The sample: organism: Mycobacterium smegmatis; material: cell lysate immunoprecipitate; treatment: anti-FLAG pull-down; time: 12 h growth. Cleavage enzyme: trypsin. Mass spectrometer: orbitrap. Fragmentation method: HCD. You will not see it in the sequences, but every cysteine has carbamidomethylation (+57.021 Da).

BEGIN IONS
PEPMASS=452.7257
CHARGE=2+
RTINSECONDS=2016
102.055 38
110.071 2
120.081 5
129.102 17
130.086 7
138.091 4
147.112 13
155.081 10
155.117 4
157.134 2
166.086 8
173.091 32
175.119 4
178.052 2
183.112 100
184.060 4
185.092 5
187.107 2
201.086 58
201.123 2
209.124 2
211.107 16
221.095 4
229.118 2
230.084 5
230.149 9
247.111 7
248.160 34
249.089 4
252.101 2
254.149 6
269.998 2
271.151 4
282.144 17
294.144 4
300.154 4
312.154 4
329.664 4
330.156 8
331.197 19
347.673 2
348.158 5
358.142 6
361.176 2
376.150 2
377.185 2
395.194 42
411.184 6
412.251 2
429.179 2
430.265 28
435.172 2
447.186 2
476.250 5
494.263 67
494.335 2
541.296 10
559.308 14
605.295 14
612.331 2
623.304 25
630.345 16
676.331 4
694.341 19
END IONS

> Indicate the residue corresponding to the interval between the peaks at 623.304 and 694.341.
The difference is 71.037, which corresponds to alanine (A), residue mass 71.037.

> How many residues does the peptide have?
Residue count: 8.

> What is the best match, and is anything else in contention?
[Gln->pyro-Glu]-QVAEVM[Oxidation]TK
Reliability: 99%

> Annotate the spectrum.
183.11 a2 | 494.26 y4 | 201.09 internal-AE | 395.19 y3 | 102.06 immonium E | 248.16 y2 | 173.09 internal-AE-CO | 430.27 y4-CH4SO | 623.30 y5 | 331.20 y3-CH4SO | 694.34 y6 | 282.14 b3 | 129.10 y1-H2O | 630.35 y6-CH4SO | 211.11 b2 | 559.31 y5-CH4SO | 605.30 y5-H2O | 147.11 y1 | 230.15 y2-H2O | 130.09 y1-NH3 | 247.11 internal-VM[Oxidation] | 411.18 b4 | 254.15 a3 | 358.14 internal-EVM[Oxidation]-H2O | 348.16 internal-VM[Oxidation]T | 476.25 y4-H2O | 300.15 internal-VAE | 676.33 y6-H2O | 221.10 internal-M[Oxidation]T-CO | 249.09 internal-M[Oxidation]T | 312.15 y5^2 | 377.19 y3-H2O | 229.12 internal-EV | 376.15 internal-EVM[Oxidation] | 347.67 y6^2 | 201.12 internal-EV-CO | 447.19 internal-AEVM[Oxidation]

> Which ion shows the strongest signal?
m/z 183.112 corresponds to a2, i.e. the first 2 residues (QV), charge 1+, minus CO.

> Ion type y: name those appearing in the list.
y1, y2, y3, y4, y5 and y6.

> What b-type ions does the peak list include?
b2, b3 and b4.

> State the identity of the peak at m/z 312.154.
m/z 312.154 = y5^2; the last 5 residues (EVMTK), charge 2+.